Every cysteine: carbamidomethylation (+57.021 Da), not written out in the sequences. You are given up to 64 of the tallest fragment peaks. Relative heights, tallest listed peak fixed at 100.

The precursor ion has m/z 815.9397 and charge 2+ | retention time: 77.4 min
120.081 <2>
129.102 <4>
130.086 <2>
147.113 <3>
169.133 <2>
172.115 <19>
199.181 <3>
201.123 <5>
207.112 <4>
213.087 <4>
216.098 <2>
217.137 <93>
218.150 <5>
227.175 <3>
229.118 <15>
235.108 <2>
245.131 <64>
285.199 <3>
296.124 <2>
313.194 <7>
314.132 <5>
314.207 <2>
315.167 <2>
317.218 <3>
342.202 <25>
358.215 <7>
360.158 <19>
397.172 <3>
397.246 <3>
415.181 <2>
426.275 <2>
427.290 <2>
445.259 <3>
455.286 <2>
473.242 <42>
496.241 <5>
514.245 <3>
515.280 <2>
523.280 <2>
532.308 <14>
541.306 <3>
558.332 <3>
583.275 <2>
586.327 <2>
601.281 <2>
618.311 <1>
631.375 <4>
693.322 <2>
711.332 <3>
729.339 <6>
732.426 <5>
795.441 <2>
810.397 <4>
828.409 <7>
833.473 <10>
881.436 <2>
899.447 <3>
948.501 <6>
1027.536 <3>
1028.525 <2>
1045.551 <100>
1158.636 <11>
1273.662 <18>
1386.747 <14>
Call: MIIDLPDTTVSQVAK - very strong, 99%
PTMs: none
Molecular formula: C71H123N17O24S
Precursor error: +0.1 ppm
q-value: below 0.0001
Observed mass: 1629.865 Da
Order not shown by the fragments: M1-I2, S11-Q12
Peak labels:
- 129.10: y1-H2O
- 130.09: y1-NH3
- 147.11: y1
- 199.18: int II-CO
- 201.12: y2-NH3
- 213.09: int PD
- 216.10: int SQ
- 217.14: a2
- 218.15: y2
- 227.18: int II
- 229.12: int ID
- 245.13: b2
- 296.12: int PDT-H2O
- 314.13: int PDT
- 315.17: int VSQ
- 317.22: y3
- 342.20: int IID
- 358.22: b3
- 415.18: int PDTT
- 455.29: int IIDL
- 473.24: b4
- 515.28: y5-NH3
- 523.28: y10 2+
- 532.31: y5
- 558.33: a5
- 586.33: b5
- 601.28: int PDTTVS
- 631.38: y6
- 732.43: y7
- 833.47: y8
- 881.44: b8-H2O
- 899.45: b8
- 948.50: y9
- 1027.54: y10-H2O
- 1028.53: y10-NH3
- 1045.55: y10
- 1158.64: y11
- 1273.66: y12
- 1386.75: y13

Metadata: The biological source of the sample is Microbacterium sp. Experimental condition: strain: HG3. Enzyme used for proteolysis: trypsin. Recorded on Q Exactive HF.